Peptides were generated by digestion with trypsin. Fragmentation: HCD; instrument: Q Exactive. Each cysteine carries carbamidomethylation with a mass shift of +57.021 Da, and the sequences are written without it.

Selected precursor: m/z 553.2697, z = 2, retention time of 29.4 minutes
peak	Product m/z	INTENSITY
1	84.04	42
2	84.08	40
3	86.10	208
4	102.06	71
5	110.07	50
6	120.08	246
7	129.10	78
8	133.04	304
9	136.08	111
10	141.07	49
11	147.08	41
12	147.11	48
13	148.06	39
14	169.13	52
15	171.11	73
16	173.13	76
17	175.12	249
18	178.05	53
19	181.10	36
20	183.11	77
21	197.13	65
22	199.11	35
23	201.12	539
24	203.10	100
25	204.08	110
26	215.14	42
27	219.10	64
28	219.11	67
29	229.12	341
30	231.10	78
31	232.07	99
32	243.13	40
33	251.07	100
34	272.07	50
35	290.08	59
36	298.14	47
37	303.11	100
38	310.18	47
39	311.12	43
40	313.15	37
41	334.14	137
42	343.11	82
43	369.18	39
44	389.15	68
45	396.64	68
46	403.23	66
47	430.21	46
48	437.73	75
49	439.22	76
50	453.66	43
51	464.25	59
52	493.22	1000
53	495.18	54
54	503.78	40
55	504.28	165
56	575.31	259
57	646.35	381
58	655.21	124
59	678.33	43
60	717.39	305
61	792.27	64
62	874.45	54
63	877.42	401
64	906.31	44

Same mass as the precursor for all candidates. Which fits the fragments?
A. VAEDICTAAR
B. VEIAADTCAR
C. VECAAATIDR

C
How many b and y ions match? 2 for A, 4 for B and 10 for C.

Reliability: near certain
Fragment matches: {"y1": 175.12, "y3": 403.23, "y4": 504.28, "y5": 575.31, "y6": 646.35, "y7": 717.39, "y8": 877.42, "y8++": 439.22, "b2": 229.12, "b3": 389.15, "y8-H2O++": 430.21, "a2": 201.12, "TI-H2O internal": 197.13, "CA-CO internal": 204.08, "TI internal": 215.14, "CA internal": 232.07, "EC-H2O internal": 272.07, "EC internal": 290.08, "CAA internal": 303.11, "immonium E-H2O": 84.04, "immonium L/I": 86.10, "immonium E": 102.06, "immonium C(cam)": 133.04}